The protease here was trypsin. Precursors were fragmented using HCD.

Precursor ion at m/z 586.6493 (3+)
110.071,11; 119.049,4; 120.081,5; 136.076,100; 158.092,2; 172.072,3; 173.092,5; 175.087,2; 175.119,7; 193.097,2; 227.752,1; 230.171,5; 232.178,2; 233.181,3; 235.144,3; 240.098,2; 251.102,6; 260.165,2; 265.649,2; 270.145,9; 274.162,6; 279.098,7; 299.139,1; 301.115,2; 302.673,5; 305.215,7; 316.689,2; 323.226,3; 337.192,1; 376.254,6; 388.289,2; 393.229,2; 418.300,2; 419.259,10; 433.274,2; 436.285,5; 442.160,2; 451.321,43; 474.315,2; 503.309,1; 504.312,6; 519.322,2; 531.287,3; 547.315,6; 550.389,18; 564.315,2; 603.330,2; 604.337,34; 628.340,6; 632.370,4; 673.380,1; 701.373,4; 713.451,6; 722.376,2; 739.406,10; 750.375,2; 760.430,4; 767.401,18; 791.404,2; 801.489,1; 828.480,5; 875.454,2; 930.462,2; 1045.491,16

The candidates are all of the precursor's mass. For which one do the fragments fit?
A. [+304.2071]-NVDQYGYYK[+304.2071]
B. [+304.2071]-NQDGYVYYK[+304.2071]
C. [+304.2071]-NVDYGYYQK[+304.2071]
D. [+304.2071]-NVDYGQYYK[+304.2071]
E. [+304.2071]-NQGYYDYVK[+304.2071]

E, which is [+304.2071]-NQGYYDYVK[+304.2071].

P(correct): 0.99
Peak annotations: 136.076 (Imm-Y), 451.321 (y1), 604.337 (b3), 767.401 (b4), 550.389 (y2), 1045.491 (b6), 419.259 (b1), 739.406 (a4), 279.098 (int. YD), 305.215 (whole tag), 547.315 (b2), 251.102 (int. YD-CO), 713.451 (y3), 828.480 (y4), 930.462 (b5), 519.322 (a2), 442.160 (int. YYD), 750.375 (b4-NH3)